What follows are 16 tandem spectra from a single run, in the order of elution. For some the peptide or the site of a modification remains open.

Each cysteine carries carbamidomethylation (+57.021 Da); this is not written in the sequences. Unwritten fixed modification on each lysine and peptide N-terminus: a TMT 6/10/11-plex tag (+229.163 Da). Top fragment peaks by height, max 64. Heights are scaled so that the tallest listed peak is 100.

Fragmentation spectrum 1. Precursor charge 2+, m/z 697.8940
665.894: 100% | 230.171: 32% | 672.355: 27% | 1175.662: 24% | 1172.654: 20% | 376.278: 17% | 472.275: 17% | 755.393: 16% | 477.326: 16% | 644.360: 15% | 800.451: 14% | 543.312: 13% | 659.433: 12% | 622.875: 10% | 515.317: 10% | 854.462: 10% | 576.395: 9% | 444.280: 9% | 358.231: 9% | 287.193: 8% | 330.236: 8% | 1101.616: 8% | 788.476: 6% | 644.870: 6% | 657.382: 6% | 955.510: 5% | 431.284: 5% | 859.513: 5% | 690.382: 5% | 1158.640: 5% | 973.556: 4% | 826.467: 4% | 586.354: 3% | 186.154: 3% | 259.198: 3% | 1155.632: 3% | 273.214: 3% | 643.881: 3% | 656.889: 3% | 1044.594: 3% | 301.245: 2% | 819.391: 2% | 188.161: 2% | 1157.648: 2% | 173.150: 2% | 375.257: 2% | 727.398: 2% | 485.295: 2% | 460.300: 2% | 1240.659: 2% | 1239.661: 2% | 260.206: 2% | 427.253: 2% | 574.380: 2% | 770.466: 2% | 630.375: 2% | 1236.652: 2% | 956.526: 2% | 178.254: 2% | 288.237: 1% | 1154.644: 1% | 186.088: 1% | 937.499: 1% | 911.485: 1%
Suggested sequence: GANLGEM(+15.99)TK [about even, 55%]
Peaks accounted for: parent-64^2 665.894 | tag ion 230.171 | y(1) 376.278 | b(3) 472.275 | y(2) 477.326 | b(7)-64 854.462 | a(3) 444.280 | b(2) 358.231 | b(1) 287.193 | a(2) 330.236 | b(8)-64 955.510 | y(6)-64 859.513 | y(7)-64 973.556 | a(1) 259.198 | y(8)-64 1044.594 | y(2)-17 460.300

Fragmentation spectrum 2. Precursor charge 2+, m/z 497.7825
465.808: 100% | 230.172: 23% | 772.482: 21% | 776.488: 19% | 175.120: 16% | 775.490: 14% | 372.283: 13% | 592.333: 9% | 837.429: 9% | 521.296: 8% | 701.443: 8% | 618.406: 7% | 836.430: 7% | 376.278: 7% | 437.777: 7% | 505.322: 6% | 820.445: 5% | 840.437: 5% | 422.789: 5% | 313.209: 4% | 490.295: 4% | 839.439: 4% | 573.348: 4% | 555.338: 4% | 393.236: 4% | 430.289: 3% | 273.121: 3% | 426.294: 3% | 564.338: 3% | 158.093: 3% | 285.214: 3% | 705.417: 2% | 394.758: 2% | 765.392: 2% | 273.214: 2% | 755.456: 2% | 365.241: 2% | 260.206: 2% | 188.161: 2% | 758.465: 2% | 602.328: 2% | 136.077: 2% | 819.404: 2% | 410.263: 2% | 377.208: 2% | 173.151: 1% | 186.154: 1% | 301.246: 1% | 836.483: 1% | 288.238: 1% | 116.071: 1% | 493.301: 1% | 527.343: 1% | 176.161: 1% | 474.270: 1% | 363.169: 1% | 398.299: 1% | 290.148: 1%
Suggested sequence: unassigned

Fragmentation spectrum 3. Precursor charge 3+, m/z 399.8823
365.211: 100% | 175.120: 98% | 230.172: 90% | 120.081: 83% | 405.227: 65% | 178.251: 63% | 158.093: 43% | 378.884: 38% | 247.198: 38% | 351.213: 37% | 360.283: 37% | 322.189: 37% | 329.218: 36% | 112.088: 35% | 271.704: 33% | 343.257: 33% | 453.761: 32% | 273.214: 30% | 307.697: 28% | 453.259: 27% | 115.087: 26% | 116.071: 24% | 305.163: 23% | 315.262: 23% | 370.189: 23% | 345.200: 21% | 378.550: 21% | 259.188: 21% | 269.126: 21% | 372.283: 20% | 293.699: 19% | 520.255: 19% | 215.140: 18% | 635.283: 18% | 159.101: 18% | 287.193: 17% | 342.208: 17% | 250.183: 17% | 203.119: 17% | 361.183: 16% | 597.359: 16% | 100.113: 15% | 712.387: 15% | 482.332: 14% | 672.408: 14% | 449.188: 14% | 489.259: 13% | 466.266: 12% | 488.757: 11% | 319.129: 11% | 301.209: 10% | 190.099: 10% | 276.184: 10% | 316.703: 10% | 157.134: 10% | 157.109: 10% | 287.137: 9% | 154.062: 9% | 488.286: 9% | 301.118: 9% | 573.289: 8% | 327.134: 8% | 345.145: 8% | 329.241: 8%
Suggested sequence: LRDDM(+15.99)FR [highly likely, 85%]
Theoretical neutral mass: 1196.6175 Da | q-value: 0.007
Peaks accounted for: b(4)^2 365.211 | y(1) 175.120 | tag ion 230.172 | immonium F 120.081 | y(3)-64 405.227 | y(1)-17 158.093 | y(2) 322.189 | immonium R-17 112.088 | b(1) 343.257 | b(3)^2 307.697 | y(2)-17 305.163 | a(1) 315.262 | parent-64^3 378.550 | y(4)-64 520.255 | y(5)-64 635.283 | b(2)^2 250.183 | b(3)-17 597.359 | b(4)-17 712.387 | b(2)-17 482.332 | y(1)-18 157.109

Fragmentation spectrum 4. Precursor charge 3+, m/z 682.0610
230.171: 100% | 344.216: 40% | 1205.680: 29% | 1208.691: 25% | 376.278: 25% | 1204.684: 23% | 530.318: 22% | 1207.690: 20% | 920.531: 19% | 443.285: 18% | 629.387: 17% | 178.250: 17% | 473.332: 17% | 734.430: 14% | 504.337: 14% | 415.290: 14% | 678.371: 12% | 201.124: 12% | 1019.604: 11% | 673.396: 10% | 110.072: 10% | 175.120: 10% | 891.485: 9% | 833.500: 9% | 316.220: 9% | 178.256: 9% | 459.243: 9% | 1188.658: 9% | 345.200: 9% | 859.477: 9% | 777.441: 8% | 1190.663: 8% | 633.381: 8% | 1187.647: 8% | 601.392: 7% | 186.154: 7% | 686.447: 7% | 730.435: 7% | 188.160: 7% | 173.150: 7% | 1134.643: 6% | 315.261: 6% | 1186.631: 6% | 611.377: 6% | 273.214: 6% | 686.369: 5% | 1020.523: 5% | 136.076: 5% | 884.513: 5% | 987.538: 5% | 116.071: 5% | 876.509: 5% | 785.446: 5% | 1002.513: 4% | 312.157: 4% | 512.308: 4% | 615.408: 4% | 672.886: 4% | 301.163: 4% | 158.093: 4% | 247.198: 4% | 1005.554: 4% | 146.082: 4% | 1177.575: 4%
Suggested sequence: none found

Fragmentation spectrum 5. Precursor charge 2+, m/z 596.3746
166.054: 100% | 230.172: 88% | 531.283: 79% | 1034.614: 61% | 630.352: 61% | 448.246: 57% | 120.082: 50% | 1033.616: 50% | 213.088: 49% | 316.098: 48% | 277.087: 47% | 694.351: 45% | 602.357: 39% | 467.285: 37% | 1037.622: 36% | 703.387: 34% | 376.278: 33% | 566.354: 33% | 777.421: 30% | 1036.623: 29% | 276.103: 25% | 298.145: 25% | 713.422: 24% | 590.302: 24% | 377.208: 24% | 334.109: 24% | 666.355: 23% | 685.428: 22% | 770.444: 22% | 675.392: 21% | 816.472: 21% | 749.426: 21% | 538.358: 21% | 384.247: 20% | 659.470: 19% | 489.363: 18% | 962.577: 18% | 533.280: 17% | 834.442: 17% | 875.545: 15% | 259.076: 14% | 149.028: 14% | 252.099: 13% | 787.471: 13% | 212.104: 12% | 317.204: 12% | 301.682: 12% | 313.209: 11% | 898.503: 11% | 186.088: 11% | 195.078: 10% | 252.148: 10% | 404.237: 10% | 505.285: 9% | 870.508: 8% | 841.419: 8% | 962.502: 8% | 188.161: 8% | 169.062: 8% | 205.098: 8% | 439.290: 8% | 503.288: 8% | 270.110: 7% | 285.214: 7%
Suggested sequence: SSDAILK [about even, 50%]
Peaks accounted for: tag ion 230.172 | b(5) 703.387 | y(1) 376.278 | b(4) 590.302 | a(5) 675.392 | b(6) 816.472 | y(2) 489.363 | y(6) 875.545 | b(1) 317.204 | b(2) 404.237

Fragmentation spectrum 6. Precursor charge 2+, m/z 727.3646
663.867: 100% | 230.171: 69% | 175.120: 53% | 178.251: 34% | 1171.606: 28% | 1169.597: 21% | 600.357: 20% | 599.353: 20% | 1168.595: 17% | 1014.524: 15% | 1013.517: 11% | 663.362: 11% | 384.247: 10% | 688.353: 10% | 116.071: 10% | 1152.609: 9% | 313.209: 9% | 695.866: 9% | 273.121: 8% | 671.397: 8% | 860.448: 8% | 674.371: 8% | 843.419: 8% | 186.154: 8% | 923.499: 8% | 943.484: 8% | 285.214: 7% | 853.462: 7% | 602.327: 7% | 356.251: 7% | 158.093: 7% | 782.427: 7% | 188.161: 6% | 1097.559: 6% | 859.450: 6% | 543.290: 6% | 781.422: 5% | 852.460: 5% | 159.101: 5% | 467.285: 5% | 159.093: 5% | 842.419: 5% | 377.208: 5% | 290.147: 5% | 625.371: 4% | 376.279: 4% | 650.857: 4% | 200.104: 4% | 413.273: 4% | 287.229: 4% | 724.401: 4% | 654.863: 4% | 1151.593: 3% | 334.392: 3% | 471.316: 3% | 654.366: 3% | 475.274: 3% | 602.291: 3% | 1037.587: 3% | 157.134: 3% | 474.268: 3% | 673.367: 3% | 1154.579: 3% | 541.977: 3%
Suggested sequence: M(+15.99)AM(+15.99)WAGAAIDR [highly likely, 95%]
Theoretical neutral mass: 1452.7056 Da | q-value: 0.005
Peaks accounted for: tag ion 230.171 | y(1) 175.120 | y(10)-64 1013.517 | b(2)-64 384.247 | y(2)-17 273.121 | y(6) 602.327 | y(1)-17 158.093 | y(8) 859.450 | immonium W 159.093 | y(8)-17 842.419 | b(1) 377.208 | y(2) 290.147 | y(4) 474.268 | y(7) 673.367

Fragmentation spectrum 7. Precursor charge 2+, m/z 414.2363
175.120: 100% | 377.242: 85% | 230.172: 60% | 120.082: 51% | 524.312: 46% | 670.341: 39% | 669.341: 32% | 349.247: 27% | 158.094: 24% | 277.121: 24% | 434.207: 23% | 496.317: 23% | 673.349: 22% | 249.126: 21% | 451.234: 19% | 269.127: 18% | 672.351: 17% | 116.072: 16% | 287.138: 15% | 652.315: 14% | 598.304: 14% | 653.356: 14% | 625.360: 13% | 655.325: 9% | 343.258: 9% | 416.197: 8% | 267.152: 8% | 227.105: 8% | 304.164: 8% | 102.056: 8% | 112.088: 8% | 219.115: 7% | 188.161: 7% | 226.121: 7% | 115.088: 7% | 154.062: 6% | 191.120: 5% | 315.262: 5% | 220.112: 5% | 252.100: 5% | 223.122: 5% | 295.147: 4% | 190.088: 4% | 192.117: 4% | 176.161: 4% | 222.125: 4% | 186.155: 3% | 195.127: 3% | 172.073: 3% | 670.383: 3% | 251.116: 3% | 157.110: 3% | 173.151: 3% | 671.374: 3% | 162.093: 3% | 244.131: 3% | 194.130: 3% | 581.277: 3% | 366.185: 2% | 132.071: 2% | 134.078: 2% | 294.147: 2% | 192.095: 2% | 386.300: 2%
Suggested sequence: no peptide assigned

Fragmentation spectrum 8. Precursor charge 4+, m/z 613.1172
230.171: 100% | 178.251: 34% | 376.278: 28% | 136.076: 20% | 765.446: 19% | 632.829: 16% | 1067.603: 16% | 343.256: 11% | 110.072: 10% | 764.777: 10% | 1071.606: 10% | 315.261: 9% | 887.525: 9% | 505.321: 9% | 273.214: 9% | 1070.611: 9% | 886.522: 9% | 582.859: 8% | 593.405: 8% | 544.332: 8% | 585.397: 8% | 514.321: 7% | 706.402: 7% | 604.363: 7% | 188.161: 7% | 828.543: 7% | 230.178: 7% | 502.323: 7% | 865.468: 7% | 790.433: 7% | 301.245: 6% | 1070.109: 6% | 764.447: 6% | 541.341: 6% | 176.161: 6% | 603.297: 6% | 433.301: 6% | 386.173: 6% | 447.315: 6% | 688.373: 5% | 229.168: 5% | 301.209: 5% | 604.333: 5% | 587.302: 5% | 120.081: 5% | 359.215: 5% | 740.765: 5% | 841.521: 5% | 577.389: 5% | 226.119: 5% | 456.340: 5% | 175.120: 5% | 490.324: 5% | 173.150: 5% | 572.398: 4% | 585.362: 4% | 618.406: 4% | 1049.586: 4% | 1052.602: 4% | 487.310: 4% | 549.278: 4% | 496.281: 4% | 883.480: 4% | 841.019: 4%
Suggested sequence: LKECCDKPLLEK [highly likely, 90%]
Theoretical neutral mass: 2448.4256 Da | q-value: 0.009
Peaks accounted for: tag ion 230.171 | y(1) 376.278 | b(6)^2 632.829 | b(1) 343.256 | a(1) 315.261 | y(2) 505.321 | y(6)^2 593.405 | y(5) 828.543 | y(3) 618.406 | y(2)-18 487.310

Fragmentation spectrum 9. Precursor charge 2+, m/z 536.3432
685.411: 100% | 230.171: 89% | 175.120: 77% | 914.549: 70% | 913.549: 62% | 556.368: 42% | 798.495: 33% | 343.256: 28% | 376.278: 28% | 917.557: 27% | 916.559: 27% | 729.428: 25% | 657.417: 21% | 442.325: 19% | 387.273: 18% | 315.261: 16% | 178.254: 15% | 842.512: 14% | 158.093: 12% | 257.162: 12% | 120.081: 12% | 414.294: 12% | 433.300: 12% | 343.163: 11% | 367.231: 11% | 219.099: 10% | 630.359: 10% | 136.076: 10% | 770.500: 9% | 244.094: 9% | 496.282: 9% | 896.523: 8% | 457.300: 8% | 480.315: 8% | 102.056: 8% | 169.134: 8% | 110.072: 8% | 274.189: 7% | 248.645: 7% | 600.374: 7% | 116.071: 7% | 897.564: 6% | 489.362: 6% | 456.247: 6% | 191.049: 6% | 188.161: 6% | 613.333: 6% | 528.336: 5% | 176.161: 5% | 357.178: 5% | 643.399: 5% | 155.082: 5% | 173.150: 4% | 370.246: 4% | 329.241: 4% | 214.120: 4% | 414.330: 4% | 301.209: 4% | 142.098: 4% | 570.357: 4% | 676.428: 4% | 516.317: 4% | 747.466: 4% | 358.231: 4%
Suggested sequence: not identified

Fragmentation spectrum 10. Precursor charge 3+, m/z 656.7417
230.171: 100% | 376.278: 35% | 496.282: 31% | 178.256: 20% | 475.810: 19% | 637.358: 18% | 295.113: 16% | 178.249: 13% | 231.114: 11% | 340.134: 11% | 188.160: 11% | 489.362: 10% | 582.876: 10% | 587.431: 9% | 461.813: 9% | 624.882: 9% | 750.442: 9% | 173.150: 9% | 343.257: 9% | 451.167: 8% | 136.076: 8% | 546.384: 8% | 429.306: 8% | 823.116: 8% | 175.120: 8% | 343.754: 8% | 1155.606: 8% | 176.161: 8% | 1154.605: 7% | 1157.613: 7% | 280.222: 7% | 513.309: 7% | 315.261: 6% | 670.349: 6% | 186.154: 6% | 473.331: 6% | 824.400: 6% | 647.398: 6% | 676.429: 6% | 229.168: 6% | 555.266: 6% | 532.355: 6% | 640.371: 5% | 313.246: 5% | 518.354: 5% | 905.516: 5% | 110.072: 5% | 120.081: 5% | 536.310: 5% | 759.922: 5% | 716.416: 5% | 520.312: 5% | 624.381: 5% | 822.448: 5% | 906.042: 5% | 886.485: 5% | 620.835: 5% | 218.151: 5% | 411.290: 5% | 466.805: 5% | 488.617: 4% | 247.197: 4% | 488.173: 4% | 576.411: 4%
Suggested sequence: KVYTITEEGLK [almost certain, 99%]
Theoretical neutral mass: 1967.1912 Da | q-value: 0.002
Peaks accounted for: tag ion 230.171 | y(1) 376.278 | b(4)^2 475.810 | y(2) 489.362 | b(6)^2 582.876 | b(1) 587.431 | immonium Y 136.076 | y(3) 546.384 | b(2)^2 343.754 | b(7)^2 647.398 | b(5)^2 532.355 | y(6) 905.516 | b(4)-18^2 466.805

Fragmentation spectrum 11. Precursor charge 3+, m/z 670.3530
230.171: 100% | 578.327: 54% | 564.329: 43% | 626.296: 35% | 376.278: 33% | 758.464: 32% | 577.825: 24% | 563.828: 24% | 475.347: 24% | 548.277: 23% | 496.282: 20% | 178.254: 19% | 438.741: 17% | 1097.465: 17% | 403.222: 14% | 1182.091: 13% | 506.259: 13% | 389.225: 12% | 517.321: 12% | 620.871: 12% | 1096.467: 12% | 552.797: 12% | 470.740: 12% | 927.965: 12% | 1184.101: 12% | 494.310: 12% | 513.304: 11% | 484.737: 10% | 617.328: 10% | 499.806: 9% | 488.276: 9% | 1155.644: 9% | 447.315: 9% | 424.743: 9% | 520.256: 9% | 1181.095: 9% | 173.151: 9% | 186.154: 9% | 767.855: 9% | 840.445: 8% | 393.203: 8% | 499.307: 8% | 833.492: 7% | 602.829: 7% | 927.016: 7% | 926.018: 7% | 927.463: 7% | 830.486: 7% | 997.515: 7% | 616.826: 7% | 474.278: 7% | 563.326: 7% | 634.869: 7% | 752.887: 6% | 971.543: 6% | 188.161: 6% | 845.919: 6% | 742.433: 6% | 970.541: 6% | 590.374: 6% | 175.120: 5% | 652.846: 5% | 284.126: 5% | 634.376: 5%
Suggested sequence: unidentified

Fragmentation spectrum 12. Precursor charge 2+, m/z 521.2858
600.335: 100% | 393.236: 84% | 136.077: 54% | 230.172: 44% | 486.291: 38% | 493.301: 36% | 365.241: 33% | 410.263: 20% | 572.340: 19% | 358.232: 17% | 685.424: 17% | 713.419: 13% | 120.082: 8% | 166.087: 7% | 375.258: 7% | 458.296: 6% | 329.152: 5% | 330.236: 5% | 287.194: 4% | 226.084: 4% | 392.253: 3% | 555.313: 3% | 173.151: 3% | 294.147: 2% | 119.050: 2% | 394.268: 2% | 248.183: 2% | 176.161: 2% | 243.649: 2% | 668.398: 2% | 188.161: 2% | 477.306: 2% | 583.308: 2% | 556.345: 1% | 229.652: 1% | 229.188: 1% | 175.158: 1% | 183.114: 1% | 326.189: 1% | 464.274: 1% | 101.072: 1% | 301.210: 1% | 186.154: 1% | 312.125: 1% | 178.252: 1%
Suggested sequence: unknown

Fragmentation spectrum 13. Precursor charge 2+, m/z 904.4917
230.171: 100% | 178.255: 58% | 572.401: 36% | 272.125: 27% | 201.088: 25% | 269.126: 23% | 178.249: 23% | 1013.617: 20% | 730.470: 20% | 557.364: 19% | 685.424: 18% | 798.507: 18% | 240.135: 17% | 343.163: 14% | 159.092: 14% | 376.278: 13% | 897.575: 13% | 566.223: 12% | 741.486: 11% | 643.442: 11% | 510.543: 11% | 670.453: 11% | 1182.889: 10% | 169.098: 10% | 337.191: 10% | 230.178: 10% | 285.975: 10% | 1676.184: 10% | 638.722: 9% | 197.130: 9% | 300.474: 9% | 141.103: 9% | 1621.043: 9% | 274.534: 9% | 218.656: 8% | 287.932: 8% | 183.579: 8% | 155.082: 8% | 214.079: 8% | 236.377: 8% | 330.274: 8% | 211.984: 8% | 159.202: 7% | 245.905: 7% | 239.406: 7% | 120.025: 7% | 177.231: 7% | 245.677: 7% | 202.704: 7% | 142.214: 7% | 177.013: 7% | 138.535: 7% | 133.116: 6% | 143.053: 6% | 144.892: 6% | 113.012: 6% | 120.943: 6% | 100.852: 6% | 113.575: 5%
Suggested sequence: none found

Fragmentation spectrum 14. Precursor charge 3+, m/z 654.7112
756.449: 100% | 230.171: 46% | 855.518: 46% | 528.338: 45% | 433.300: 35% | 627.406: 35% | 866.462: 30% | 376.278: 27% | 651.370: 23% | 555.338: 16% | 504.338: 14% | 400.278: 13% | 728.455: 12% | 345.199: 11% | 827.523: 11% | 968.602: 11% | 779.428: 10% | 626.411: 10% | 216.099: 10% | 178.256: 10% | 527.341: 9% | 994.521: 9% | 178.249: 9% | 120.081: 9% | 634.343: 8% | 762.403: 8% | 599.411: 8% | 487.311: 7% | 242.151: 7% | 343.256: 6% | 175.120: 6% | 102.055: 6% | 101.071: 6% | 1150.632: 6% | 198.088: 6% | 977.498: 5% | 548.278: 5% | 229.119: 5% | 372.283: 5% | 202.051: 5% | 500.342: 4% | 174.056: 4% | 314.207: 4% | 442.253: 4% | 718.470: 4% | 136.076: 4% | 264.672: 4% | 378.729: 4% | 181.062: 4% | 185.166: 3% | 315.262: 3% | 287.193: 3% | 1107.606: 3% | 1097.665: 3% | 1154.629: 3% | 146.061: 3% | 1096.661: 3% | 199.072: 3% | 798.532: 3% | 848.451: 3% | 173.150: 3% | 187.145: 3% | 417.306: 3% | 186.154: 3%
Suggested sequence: unassigned

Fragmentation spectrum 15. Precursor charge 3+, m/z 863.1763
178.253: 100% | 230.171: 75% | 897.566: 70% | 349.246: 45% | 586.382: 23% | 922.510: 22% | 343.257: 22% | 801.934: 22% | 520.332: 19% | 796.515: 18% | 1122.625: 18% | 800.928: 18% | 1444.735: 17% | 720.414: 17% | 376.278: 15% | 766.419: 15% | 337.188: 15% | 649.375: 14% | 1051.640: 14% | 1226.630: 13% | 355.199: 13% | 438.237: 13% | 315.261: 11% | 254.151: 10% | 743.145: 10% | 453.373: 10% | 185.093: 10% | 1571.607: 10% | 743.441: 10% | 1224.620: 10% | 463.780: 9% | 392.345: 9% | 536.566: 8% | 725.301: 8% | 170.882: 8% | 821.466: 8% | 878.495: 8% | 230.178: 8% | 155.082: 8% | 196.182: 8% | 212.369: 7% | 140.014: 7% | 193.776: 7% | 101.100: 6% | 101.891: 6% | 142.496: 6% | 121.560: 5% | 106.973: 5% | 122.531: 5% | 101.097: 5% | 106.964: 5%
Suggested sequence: GVVTPLTPGVTTITVTTAEGSK [almost certain, 99%]
Theoretical neutral mass: 2586.4886 Da | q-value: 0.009
Peaks accounted for: tag ion 230.171 | b(7) 897.566 | b(4) 586.382 | y(7) 922.510 | y(3) 520.332 | b(6) 796.515 | y(9) 1122.625 | y(5) 720.414 | y(1) 376.278 | y(4) 649.375 | b(9) 1051.640 | TPGV internal 355.199 | PGV internal 254.151 | y(6) 821.466

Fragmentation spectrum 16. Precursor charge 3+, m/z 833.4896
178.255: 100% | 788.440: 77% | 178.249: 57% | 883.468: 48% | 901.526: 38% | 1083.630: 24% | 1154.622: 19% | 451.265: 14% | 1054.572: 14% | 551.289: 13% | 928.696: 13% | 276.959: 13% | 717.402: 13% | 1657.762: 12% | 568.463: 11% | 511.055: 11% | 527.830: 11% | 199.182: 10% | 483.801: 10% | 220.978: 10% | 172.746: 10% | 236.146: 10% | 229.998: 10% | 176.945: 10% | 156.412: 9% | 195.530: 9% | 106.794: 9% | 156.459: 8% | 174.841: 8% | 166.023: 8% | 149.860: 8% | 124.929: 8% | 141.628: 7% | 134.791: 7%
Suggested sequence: no reliable match

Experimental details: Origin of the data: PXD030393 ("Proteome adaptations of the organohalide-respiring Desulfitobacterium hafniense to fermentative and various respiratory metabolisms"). The sample material stems from Desulfitobacterium hafniense DCB-2. Cell pellets sonicated, SDS-solubilised, FASP digestion with Lys-C/trypsin, TMT10plex labelling, pooled, OFF-Gel fractionation into 12 fractions; nano RP C18 LC on Orbitrap Fusion Lumos, top-speed DDA with HCD. Protein digestion was performed with trypsin. Acquired on Orbitrap Fusion Lumos with HCD.